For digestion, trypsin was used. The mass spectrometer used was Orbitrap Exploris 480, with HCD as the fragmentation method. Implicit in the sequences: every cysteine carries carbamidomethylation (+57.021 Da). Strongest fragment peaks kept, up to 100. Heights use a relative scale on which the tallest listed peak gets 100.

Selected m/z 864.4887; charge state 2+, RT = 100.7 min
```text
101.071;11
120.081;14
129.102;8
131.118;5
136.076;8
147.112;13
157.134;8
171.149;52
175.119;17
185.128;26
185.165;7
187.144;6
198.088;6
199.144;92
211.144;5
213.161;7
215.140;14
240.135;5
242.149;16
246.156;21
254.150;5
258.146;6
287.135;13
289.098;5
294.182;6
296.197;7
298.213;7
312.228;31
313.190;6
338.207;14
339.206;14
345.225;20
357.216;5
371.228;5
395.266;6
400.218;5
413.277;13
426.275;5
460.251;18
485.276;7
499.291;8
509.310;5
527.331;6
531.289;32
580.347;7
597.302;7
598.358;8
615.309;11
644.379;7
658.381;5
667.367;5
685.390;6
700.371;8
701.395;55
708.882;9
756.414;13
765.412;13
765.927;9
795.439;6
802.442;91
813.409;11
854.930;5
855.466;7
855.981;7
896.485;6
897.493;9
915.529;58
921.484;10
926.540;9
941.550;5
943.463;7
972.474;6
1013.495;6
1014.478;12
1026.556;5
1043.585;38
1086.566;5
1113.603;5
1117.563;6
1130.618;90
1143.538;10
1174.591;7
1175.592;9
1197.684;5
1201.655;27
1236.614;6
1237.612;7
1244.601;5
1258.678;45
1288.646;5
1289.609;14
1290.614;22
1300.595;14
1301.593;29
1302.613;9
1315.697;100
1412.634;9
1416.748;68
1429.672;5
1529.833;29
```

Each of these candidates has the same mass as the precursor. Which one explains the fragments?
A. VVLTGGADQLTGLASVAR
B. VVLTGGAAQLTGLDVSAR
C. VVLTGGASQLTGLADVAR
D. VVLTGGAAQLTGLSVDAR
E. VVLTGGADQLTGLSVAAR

C. b and y ions matched: 15 for A, 14 for B, 25 for C, 15 for D and 14 for E.

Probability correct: 0.99
Peak labels: y14 (1315.697), b2 (199.144), y8 (802.442), y11 (1130.618), y15 (1416.748), y9 (915.529), y7 (701.395), a2 (171.149), y13 (1258.678), y10 (1043.585), y5 (531.289), b3 (312.228), y16 (1529.833), y12 (1201.655), int. LA (185.128), y2 (246.156), y3 (345.225), y4 (460.251), y1 (175.119), int. QL (242.149), int. LT (215.140), b4 (413.277), int. ASQ (287.135), y16^2 (765.412), y16-H2O^2 (756.414), Q immonium (101.071), y15^2 (708.882), b10 (926.540), b7 (598.358), int. LA-CO (157.134), y6 (644.379), b7-H2O (580.347), int. VL-CO (185.165), precursor-NH3^2 (855.981), int. VL (213.161), b9-H2O (795.439), b8 (685.390), int. LT-CO (187.144), b4-H2O (395.266), int. ASQL (400.218), int. VLTG (371.228), y10-NH3 (1026.556), b6-H2O (509.310), b13 (1197.684)